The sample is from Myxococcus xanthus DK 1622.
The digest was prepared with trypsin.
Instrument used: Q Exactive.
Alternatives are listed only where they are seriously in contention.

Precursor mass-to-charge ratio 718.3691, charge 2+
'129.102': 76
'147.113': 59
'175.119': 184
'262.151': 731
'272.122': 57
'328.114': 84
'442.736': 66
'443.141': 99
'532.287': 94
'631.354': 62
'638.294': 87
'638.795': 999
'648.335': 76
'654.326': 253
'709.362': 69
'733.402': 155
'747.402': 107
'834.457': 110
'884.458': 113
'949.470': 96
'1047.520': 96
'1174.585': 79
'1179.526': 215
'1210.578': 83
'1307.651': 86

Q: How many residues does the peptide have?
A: 12 residues.

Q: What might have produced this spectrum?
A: KPYYHVVATDSR
Probability correct: 0.99

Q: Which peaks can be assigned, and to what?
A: y2 at 262.151, y11^2+ at 654.326, y1 at 175.119, y8 at 884.458, y7 at 747.402, y9 at 1047.520, y11 at 1307.651, y10 at 1210.578, b10 at 1174.585, y6 at 648.335, precursor-H2O^2+ at 709.362, y8^2+ at 442.736